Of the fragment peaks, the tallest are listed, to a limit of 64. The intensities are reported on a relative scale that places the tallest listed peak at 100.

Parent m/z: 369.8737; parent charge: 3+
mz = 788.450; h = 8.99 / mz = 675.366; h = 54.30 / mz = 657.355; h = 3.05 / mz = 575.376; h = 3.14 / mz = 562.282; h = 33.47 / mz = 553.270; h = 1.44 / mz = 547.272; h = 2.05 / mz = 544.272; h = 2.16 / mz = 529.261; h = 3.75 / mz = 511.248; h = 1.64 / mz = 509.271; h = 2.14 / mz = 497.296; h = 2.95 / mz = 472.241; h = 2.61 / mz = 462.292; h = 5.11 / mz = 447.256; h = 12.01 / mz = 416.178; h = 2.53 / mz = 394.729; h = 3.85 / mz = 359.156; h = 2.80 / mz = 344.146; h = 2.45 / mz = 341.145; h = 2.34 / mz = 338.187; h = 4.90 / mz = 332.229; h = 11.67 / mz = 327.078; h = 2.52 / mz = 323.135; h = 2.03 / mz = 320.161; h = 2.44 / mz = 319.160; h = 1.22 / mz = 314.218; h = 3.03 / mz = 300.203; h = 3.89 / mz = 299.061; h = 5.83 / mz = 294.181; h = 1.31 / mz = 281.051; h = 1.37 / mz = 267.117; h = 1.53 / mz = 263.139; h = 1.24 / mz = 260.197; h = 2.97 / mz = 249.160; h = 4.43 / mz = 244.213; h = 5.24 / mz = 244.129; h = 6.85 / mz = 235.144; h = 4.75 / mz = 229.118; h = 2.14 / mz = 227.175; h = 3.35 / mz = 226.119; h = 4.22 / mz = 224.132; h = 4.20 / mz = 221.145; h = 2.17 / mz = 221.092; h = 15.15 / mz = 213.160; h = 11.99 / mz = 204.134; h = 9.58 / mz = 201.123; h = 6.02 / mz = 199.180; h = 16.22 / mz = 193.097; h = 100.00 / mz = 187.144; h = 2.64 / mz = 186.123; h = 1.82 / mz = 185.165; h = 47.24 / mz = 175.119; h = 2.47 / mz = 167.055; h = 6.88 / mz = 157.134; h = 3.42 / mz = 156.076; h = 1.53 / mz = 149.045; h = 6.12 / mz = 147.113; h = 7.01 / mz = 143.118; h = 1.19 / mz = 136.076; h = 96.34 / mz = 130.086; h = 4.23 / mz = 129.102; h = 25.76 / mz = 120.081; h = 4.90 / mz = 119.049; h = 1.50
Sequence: GYVIIDDKGK [99%]
Mass error: +1.9 ppm; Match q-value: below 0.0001; Observed mass: 1106.599 Da; Order not fixed by the main ion series: G1-Y2
Explained peaks: 129.102 y1-18; 130.086 y1-17; 136.076 imm. Y; 147.113 y1; 185.165 internal VI-28; 186.123 y2-18; 193.097 a2; 199.180 internal II-28; 201.123 internal ID-28; 204.134 y2; 213.160 internal VI; 221.092 b2; 224.132 y4(2+); 227.175 internal II; 229.118 internal ID; 235.144 internal YV-28; 244.129 internal DK; 263.139 internal YV; 314.218 y3-18; 320.161 b3; 332.229 y3; 338.187 y6(2+); 344.146 internal IDD; 359.156 internal DDK; 394.729 y7(2+); 416.178 internal DDKG; 447.256 y4; 472.241 internal IDDK; 544.272 y5-18; 562.282 y5; 657.355 y6-18; 675.366 y6; 788.450 y7

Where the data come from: Biological source: Entamoeba histolytica HM-1:IMSS. Conditions of this sample: strain: HM-1:IMSS; material: trophozoites; genotype: empty vector (pEhEx-HA mock); treatment: DSP crosslinking; medium: BIS medium; extract: anti-HA co-immunoprecipitation eluate. Digestion protease: trypsin. Measurements were performed with Orbitrap Fusion Lumos as the instrument.